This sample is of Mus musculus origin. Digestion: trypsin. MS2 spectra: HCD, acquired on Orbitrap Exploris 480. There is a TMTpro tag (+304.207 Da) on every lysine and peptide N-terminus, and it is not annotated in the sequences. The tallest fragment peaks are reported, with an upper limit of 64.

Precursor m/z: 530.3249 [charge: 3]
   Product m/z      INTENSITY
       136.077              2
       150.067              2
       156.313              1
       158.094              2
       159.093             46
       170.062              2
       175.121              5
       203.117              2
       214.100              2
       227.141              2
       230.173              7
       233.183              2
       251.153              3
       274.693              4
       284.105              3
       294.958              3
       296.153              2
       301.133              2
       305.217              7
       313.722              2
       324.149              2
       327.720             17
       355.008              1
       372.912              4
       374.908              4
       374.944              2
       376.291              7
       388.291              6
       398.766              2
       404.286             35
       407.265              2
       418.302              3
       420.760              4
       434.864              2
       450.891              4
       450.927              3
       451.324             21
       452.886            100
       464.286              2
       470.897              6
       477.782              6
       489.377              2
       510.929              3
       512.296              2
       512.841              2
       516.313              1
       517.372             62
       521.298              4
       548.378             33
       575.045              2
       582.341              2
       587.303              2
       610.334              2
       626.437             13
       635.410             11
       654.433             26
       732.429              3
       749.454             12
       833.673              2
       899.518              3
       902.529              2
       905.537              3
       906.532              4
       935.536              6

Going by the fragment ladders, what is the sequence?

The uncharged mass of the precursor at m/z 530.3249 (3+) is 1587.953 Da.

Here is the y series, read from the C-terminus and starting from water plus a proton (19.018):
y1 451.324: +432.306 = K(+304.21)
y2 548.378: +97.054 = P
y3 635.410: +87.032 = S
y4 749.454: +114.044 = N
y5 935.536: +186.082 = W
The whole peptide (MH+) lies 653.42 above the last y ion, matching a gap that this step does not resolve

The b ladder begins at 1.007 (a proton) and is read from the N-terminus:
b1 404.286: +403.279 = V with the terminal +304.21
b2 517.372: +113.086 = L/I
b3 654.433: +137.061 = H

For the matched peptide, VIHWNSPK, the calculated mass is 1587.938 Da. Telling L from I takes more than these masses.

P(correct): 99%
What each peak is: 159.09 (Imm-W), 251.15 (IH internal), 274.69 (y2^2), 296.15 (HW-CO internal), 301.13 (WN internal), 305.22 (intact tag), 324.15 (HW internal), 327.72 (b3^2), 376.29 (a1), 404.29 (b1), 420.76 (b4^2), 451.32 (y1), 477.78 (b5^2), 489.38 (a2), 512.30 (b6-H2O^2), 517.37 (b2), 521.30 (b6^2), 548.38 (y2), 626.44 (a3), 635.41 (y3), 654.43 (b3), 732.43 (y4-NH3), 749.45 (y4), 935.54 (y5)